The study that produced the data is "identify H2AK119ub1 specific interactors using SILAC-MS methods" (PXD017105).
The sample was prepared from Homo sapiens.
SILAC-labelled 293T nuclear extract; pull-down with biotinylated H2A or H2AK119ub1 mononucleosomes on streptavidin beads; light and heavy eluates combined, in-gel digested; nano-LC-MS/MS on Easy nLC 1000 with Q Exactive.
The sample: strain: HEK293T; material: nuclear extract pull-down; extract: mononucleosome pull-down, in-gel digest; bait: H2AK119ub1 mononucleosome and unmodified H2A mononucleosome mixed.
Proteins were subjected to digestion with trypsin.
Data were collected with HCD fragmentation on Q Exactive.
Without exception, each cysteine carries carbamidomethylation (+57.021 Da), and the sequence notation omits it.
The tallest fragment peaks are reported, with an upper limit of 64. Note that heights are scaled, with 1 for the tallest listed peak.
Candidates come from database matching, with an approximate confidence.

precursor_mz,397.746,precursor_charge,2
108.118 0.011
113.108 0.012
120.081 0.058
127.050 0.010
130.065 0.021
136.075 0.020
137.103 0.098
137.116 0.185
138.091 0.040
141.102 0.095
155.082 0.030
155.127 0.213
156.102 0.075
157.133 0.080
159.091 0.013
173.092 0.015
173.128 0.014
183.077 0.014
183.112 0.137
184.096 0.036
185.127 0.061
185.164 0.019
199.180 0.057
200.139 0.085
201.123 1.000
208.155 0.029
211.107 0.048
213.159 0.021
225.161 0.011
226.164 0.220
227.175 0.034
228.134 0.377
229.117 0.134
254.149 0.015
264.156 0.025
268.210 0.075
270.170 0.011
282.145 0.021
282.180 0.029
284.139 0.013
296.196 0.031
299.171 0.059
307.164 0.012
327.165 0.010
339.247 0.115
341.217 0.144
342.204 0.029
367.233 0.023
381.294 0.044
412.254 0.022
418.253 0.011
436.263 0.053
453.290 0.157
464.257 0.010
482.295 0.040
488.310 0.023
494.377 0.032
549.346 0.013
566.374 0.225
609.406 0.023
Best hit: DLINLAK(+8)
ID confidence: 99%
Species: Homo sapiens | Precursor neutral mass: 793.477 Da | Order taken from the database: D1-L2
Peaks accounted for: 155.127 y1, 226.164 y2, 339.247 y3, 453.290 y4, 566.374 y5, 229.117 b2, 342.204 b3, 137.116 y1-H2O, 208.155 y2-H2O, 436.263 y4-NH3, 549.346 y5-NH3, 211.107 b2-H2O, 201.123 a2, 157.133 internal-LA-CO, 185.127 internal-LA, 199.180 internal-LI-CO, 200.139 internal-IN-CO, 227.175 internal-LI, 228.134 internal-IN, 299.171 internal-NLA, 341.217 internal-LIN, 412.254 internal-INLA